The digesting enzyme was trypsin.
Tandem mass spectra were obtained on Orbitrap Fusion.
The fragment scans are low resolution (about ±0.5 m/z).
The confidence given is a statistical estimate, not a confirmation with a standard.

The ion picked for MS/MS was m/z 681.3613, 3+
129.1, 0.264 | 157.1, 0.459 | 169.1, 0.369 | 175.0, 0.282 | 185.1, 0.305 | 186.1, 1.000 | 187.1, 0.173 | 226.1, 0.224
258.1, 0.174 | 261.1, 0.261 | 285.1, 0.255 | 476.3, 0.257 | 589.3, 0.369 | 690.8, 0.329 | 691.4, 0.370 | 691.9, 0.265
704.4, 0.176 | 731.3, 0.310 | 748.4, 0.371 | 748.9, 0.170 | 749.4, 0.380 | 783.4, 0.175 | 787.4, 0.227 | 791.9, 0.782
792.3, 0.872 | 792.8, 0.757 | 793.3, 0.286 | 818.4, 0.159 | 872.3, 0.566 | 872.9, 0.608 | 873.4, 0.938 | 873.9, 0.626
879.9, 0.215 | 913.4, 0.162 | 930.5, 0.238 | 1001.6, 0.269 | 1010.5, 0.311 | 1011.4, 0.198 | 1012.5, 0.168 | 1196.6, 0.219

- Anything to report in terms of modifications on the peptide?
  No, none to report.

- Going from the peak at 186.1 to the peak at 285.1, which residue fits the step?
  A residue mass of 99.1, that of valine (V), matches the observed gap of 99.0.

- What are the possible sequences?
  GQVGQLYTGHALIDLSQNK 99%

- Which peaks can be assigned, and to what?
  129.1: y1-H2O, 169.1: b2-NH3, 186.1: b2, 261.1: y2, 285.1: b3, 476.3: y4, 589.3: y5, 704.4: y6, 787.4: y14^2+, 818.4: b16-H2O^2+, 879.9: y16^2+, 913.4: y8-NH3, 930.5: y8, 1001.6: y9

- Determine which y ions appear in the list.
  y2, y4, y5, y6, y8, y9, y14 and y16.

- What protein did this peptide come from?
  Nucleoside triphosphate pyrophosphatase (Tery_0163, Q11A17), residues 107 to 125.

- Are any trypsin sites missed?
  None were missed.